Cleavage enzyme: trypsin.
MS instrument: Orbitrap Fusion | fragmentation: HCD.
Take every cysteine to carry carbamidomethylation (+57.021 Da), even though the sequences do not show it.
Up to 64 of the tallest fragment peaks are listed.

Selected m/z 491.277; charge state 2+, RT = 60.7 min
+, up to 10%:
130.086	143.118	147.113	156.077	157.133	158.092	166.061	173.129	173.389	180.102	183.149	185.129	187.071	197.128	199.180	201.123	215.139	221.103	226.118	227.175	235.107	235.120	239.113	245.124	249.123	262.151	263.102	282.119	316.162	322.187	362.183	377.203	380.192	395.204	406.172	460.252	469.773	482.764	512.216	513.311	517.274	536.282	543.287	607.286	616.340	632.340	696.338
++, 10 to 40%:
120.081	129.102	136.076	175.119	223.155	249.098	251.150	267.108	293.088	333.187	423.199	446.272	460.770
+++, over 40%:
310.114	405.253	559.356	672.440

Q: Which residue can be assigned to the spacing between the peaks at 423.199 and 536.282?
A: The difference is 113.083, which corresponds to leucine or isoleucine (L/I), residue mass 113.084.

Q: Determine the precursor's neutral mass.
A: It comes to 980.539 Da, via (m/z − 1.00728) × 2.

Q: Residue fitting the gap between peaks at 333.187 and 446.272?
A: The distance between the peaks is 113.085, which fits the residue mass of leucine or isoleucine (L/I), 113.084.

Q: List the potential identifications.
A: (+43.01)-EHILLASR - 90%

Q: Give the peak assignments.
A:
  157.13 internal LA-CO
  158.09 y1-NH3
  175.12 y1
  185.13 internal LA
  199.18 internal IL-CO
  223.16 internal HI-CO
  227.18 internal IL
  245.12 y2-NH3
  251.15 internal HI
  262.15 y2
  282.12 a2
  310.11 b2
  316.16 y3-NH3
  333.19 y3
  395.20 a3
  405.25 y7^2+
  423.20 b3
  446.27 y4
  482.76 precursor-NH3^2+
  536.28 b4
  559.36 y5
  672.44 y6

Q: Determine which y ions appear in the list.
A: y1, y2, y3, y4, y5, y6 and y7.

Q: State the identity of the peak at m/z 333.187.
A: The ion at m/z 333.187 is y3, corresponding to the last 3 residues (ASR), charge 1+.

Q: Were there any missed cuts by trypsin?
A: Missed sites: 0.